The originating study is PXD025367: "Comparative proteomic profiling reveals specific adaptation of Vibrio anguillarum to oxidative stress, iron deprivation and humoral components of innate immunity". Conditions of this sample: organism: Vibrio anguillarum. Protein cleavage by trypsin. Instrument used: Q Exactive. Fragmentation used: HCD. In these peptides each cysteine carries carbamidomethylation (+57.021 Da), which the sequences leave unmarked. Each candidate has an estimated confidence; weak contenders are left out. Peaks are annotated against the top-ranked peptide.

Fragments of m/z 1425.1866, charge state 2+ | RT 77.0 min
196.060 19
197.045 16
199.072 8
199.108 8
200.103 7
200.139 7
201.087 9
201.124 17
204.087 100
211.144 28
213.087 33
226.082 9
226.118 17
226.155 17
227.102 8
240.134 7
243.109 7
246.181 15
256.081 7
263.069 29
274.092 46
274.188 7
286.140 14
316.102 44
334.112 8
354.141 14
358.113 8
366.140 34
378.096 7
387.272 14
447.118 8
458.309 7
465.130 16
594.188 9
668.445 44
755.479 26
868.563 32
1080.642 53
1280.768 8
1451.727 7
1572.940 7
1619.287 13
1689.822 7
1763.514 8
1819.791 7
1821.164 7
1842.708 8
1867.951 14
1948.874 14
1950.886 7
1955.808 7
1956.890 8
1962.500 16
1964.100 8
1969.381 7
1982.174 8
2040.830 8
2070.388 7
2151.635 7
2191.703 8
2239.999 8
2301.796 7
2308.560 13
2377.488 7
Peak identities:
274.188 y2
387.272 y3
458.309 y4
668.445 y6
755.479 y7
868.563 y8
1080.642 y10
1867.951 y17
263.069 b2
378.096 b3
465.130 b4
199.072 b2-CH4SO
447.118 b4-H2O
594.188 b5-H2O
Proposed peptide: DM(+15.99)DSFISAVEQAEESNPDLSPLALVR (highly likely)
Mods: oxidation on M2 | Mass error: +5.3 ppm | Explained intensity: 28% | Cleavages seen: 11 of 25 | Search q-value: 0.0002 | Neutral mass: 2848.359 Da | Residues whose order the peaks leave open: D1-M2, F5-V9, E10-N16, P17-D18, P21-L22, V25-R26